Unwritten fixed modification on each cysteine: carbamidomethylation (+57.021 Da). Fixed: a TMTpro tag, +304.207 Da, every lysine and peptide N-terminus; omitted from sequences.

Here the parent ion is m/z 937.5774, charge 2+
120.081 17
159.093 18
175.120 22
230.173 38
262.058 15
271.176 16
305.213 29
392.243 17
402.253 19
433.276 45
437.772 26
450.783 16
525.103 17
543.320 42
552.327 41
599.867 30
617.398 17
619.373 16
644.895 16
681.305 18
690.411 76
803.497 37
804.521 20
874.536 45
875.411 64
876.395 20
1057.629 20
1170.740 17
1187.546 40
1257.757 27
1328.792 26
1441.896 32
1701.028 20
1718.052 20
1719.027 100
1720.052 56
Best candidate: QIASLTGLVQSALLR, 90%
Formula: C77[13C]7H149N21[15N]2O24
Monoisotopic mass: 1873.1321 Da
Precursor error: +4.3 ppm
Cleavages seen: 6 of 14
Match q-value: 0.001
Residues the ladder does not order: T6-L14
Peaks accounted for: 175.12 = y1, 1057.63 = y10, 1170.74 = y11, 1257.76 = y12, 1328.79 = y13, 1441.90 = y14, 433.28 = b1, 617.40 = b3, 271.18 = y2-NH3

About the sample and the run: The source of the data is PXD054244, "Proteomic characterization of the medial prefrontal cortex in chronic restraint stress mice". Source organism: Mus musculus. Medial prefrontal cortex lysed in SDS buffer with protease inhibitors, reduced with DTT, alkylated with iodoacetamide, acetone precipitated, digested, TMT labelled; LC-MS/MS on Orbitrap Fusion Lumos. Conditions of this sample: material: medial prefrontal cortex. Digested with trypsin. Run on Orbitrap Fusion Lumos.